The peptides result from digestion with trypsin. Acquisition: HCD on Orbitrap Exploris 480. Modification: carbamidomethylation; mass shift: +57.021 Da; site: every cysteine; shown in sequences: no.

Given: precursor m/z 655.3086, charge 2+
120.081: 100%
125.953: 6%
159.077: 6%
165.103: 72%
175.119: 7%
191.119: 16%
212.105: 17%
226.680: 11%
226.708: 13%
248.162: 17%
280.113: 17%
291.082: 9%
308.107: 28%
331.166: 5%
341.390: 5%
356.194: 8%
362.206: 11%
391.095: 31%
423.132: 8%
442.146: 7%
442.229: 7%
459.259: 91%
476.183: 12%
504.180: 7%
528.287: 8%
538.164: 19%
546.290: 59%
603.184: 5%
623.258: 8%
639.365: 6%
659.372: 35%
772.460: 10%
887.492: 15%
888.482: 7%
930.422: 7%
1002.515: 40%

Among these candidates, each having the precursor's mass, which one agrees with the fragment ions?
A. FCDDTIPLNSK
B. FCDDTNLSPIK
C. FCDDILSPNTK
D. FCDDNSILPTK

C, FCDDILSPNTK. Series b and y, matched ions: 6 for A, 6 for B, 11 for C and 7 for D.

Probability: 0.99
Peak annotations: immonium F 120.081, y4 459.259, y5 546.290, y9 1002.515, y6 659.372, CDD internal 391.095, b2 308.107, b4 538.164, PN internal 212.105, a2 280.113, y2 248.162, y8 887.492, y3 362.206, y7 772.460, y5-H2O 528.287, b3 423.132, y4-NH3 442.229, CDDI internal 504.180